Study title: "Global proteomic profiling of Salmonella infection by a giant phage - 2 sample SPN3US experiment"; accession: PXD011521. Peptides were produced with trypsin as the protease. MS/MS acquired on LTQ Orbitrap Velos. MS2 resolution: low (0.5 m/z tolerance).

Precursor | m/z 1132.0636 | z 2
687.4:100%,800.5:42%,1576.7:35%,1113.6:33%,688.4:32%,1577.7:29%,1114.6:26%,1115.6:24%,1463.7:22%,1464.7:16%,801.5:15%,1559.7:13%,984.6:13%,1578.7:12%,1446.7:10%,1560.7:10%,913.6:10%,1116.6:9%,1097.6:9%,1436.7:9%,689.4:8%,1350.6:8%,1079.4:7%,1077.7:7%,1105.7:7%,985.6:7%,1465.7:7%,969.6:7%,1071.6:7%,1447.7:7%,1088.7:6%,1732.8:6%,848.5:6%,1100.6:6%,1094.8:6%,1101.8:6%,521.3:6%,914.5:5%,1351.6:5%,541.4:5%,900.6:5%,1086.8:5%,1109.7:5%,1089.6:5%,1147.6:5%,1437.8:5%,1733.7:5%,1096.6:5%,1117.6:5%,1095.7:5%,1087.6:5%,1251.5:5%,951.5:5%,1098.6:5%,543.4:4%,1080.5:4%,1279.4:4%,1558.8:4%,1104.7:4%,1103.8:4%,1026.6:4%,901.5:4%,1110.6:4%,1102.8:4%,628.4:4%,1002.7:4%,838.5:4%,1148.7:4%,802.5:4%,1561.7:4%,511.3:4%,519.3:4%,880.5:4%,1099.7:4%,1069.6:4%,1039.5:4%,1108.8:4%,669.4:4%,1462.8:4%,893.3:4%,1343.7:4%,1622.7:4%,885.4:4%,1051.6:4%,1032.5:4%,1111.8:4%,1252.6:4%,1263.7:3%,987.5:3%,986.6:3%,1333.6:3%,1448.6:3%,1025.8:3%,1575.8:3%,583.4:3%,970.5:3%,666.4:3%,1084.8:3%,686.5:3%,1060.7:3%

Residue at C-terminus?
Lysine, K.

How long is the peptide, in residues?
It has 21 residues.

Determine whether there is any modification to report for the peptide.
Yes. What should be reported: carbamidomethylation on C9.

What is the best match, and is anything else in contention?
LVINNSGEC[Carbamidomethyl]EYAIIPASVADK
Est. probability: 99%
Lower-ranked matches: none found

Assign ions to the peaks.
| m/z | ion |
|---|---|
| 519.3 | y5+ |
| 669.4 | y7-H2O+ |
| 687.4 | y7+ |
| 688.4 | y7+ M+1 |
| 800.5 | y8+ |
| 801.5 | y8+ M+1 |
| 913.6 | y9+ |
| 914.5 | y9+ M+1 |
| 984.6 | y10+ |
| 985.6 | y10+ M+1 |
| 987.5 | b9+ |
| 1147.6 | y11+ |
| 1148.7 | y11+ M+1 |
| 1333.6 | b12-NH3+ |
| 1350.6 | b12+ |
| 1351.6 | b12+ M+1 |
| 1436.7 | y13+ |
| 1437.8 | y13+ M+1 |
| 1446.7 | b13-NH3+ |
| 1447.7 | b13-NH3+ M+1 |
| 1463.7 | b13+ |
| 1464.7 | b13+ M+1 |
| 1558.8 | b14-H2O+ |
| 1559.7 | b14-NH3+ |
| 1560.7 | b14-NH3+ M+1 |
| 1576.7 | b14+ |
| 1577.7 | b14+ M+1 |
| 1622.7 | y15+ |

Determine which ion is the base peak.
The identity of the m/z 687.4 peak is y7+: the last 7 residues (PASVADK), charge 1+.

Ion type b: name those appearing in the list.
b9, b12, b13 and b14.

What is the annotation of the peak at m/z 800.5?
That's y8+ at m/z 800.5, in other words the last 8 residues (IPASVADK), charge 1+.

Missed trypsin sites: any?
Missed cleavages: none.